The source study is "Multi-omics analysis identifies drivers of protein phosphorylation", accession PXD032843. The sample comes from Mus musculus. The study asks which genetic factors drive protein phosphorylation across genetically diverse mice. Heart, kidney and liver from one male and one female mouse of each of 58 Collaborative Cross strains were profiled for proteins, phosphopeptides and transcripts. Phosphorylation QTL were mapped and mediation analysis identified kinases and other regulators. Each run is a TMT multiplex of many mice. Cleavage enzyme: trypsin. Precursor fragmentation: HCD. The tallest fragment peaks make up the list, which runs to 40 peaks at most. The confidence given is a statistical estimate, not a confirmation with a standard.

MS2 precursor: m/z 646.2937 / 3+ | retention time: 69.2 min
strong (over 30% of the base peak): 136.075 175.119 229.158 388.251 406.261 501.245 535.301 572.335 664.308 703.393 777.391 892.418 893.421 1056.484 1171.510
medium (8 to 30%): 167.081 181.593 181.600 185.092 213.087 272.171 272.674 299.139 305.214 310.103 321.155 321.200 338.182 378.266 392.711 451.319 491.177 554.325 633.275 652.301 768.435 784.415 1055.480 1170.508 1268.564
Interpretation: (tmtpro)-TPS(ph)PDYDLYYYR, 0.85 or (tmtpro)-T(ph)PSPDYDLYYYR, 0.15
PTMs: a TMTpro tag on the N-terminus and phosphorylation on S3; Formula: C81[13C]7H123N16[15N]2O29P; Calculated mass: 1935.8617 Da; Error: -1.2 ppm; Protein's organism: Mus musculus; Neutral mass: 1935.859 Da; Residues whose order the peaks leave open: P2-P4
Annotated peaks (top candidate): Y immonium at 136.075; y(1)+ at 175.119; int PD-CO at 185.092; int PD at 213.087; tag ion at 305.214; y(2)-NH3+ at 321.155; y(2)+ at 338.182; a(1)+ at 378.266; b(1)+ at 406.261; int PDYD at 491.177; y(3)+ at 501.245; b(3)-H3PO4+ at 572.335; b(3)-H2O+ at 652.301; y(4)+ at 664.308; y(5)+ at 777.391; b(5)-H3PO4+ at 784.415; y(6)+ at 892.418; y(6)+ isotope at 893.421; y(7)+ at 1055.480; y(8)+ at 1170.508